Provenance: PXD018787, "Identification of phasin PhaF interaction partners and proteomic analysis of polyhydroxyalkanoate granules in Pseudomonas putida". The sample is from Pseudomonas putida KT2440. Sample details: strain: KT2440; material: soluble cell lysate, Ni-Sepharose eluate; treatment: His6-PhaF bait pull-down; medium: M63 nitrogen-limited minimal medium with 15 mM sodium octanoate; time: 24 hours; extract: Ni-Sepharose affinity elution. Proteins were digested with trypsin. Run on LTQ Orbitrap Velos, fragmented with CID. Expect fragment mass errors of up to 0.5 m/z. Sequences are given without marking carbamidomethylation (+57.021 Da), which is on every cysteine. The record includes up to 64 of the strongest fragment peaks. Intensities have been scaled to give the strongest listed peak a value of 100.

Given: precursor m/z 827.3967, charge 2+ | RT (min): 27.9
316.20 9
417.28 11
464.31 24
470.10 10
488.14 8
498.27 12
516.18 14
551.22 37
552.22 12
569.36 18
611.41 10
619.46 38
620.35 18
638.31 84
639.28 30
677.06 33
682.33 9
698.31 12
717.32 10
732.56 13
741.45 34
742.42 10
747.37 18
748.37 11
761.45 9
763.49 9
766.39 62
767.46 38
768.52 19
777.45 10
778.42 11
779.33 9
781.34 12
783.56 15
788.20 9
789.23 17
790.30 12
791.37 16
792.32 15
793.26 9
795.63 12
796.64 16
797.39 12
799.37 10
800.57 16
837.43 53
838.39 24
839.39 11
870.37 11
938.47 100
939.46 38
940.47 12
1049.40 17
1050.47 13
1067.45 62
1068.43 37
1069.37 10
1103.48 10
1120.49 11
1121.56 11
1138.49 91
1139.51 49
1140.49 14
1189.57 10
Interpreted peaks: 464.31 -> y4, 551.22 -> y5 +S, 638.31 -> y6 +S, 766.39 -> y7 +K, 837.43 -> y8 +A, 938.47 -> y9 +T, 1067.45 -> y10 +E, 1138.49 -> y11 +A, 619.46 -> y12^2+ +V, 677.06 -> y13^2+ +D, 741.45 -> y14^2+ +E, 417.28 -> b4, 516.18 -> b5 +V, 1103.48 -> b11, 1121.56 -> y11-17, 498.27 -> b5-18, 698.31 -> b7-18, 799.37 -> b8-18, 870.37 -> b9-18, 488.14 -> a5, 552.22 -> y5 iso1, 639.28 -> y6 iso1, 767.46 -> y7 iso1, 838.39 -> y8 iso1, 939.46 -> y9 iso1, 1068.43 -> y10 iso1, 1139.51 -> y11 iso1
Peptide: TAEDVAETAKSSTTSR
Estimated probability: 99%
PTMs: none
Elemental formula: C65H112N20O30
Calculated monoisotopic mass: 1652.7853 Da
Error: -3.9 ppm
Share of listed intensity explained: 67%
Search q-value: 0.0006
Protein: Polyhydroxyalkanoate granule-associated protein GA2 (PP_5007, Q88D21)
Location: 61-76
Species: Pseudomonas putida
Order not shown by the fragments: T1-A2, T13-R16